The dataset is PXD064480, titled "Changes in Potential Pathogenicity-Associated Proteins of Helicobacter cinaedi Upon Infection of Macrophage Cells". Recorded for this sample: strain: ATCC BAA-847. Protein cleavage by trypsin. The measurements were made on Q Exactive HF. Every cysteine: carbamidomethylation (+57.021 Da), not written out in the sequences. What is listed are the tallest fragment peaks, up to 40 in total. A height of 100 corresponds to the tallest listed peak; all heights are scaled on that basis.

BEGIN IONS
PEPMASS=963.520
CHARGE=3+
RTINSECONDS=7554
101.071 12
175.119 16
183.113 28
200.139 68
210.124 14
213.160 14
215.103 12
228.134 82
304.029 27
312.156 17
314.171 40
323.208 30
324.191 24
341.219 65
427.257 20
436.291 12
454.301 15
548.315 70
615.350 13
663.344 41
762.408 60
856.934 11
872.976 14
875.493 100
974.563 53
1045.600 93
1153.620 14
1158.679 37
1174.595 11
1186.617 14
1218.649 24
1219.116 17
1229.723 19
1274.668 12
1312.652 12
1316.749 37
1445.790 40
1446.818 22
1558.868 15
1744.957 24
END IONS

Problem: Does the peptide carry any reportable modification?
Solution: Yes. Mods: oxidation on M8.

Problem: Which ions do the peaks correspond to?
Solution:
175.119  y1 +R
548.315  y5
663.344  y6 +D
762.408  y7 +V
875.493  y8 +L
974.563  y9 +V
1045.600  y10 +A
1158.679  y11 +I
1229.723  y12 +A
1316.749  y13 +S
1445.790  y14 +E
1558.868  y15 +I
1744.957  y17 +GE
872.976  y17²⁺
1174.595  y23²⁺
1274.668  y25²⁺ +LS
228.134  b2 +QV
341.219  b3 +I
454.301  b4 +L
210.124  b2-H2O
323.208  b3-H2O
324.191  b3-NH3
436.291  b4-H2O
1312.652  b13-H2O
101.071  a1
200.139  a2
213.160  internal VI
215.103  internal VD
427.257  internal VLVD

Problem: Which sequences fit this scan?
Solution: QVILSTGM(ox)ANLGEIESAIAVLVDSGTKR [near certain]